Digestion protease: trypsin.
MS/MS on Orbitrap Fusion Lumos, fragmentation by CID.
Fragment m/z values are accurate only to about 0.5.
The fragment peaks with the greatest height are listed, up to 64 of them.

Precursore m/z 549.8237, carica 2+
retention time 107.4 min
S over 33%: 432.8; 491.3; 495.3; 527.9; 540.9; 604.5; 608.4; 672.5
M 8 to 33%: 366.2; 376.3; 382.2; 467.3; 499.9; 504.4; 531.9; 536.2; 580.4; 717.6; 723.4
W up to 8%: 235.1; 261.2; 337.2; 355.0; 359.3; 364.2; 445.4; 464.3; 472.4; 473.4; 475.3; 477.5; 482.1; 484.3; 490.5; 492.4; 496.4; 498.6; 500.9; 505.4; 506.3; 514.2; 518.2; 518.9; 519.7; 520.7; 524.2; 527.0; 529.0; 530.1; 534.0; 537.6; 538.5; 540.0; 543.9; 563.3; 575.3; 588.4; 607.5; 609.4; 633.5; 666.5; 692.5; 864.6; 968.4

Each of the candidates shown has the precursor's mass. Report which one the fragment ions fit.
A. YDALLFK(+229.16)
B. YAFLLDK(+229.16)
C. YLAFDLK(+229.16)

B fits best. Matching b and y ions: 2 for A, 12 for B and 4 for C.

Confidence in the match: 98%
Peak assignments:
b2	235.1
b3-18	364.2
y1	376.3
b3	382.2
y5^2	432.8
a4	467.3
y2	491.3
y2 isotope	492.4
b4	495.3
b4 isotope	496.4
prec-18^2	540.9
a5	580.4
y3	604.5
b5	608.4
b5 isotope	609.4
y4	717.6
b6	723.4
y5	864.6